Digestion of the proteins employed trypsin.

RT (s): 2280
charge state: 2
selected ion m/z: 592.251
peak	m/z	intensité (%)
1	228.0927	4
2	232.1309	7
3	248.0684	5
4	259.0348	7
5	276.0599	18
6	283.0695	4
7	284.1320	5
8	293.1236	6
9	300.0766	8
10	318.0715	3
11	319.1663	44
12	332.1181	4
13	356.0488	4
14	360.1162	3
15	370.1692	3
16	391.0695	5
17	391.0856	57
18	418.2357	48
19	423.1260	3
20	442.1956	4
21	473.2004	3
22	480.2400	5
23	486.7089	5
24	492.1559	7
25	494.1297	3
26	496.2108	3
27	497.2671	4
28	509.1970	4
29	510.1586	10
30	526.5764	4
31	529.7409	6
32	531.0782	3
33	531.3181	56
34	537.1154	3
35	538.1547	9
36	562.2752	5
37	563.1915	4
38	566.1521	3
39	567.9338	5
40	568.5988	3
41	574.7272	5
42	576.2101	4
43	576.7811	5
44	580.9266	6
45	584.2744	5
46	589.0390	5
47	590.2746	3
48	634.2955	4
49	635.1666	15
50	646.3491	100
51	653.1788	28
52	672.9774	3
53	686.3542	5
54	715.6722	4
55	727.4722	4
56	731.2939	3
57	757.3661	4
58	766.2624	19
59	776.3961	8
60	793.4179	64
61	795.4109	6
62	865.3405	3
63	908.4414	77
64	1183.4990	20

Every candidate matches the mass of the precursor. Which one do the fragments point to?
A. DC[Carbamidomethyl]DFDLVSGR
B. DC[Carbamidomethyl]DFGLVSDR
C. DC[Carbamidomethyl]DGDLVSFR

Answer: A
b and y ions that find a matching peak: 12 for A, 6 for B and 4 for C.

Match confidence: 99%
Peaks accounted for:
- 248.0684: a2
- 276.0599: b2
- 319.1663: y3
- 391.0856: b3
- 418.2357: y4
- 423.1260: internal C[Carbamidomethyl]DF
- 510.1586: a4
- 531.3181: y5
- 538.1547: b4
- 635.1666: b5-H2O
- 646.3491: y6
- 653.1788: b5
- 766.2624: b6
- 776.3961: y7-NH3
- 793.4179: y7
- 865.3405: b7
- 908.4414: y8